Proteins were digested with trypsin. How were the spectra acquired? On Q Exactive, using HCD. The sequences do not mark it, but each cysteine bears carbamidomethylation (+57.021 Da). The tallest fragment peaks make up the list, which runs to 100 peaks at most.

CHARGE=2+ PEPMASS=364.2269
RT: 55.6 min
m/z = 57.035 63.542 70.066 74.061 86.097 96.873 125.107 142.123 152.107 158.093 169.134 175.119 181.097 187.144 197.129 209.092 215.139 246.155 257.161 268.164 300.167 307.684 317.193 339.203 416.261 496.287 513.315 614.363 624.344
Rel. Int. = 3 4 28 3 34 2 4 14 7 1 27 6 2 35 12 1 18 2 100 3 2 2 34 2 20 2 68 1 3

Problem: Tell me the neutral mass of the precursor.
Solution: First m/z − 1.00728, then × 2: 726.439 Da.

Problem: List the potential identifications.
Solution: LTPVAAR
Probability correct: 99%

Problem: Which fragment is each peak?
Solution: 70.066 [imm(P)], 74.061 [imm(T)], 86.097 [imm(L/I)], 158.093 [y1-NH3], 175.119 [y1], 187.144 [a2], 197.129 [b2-H2O], 215.139 [b2], 246.155 [y2], 257.161 [y5++], 268.164 [PVA internal], 300.167 [y3-NH3], 307.684 [y6++], 317.193 [y3], 339.203 [PVAA internal], 416.261 [y4], 496.287 [y5-NH3], 513.315 [y5], 614.363 [y6]

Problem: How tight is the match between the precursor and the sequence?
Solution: Calculation gives m/z 364.2267, hence an error of +0.6 ppm.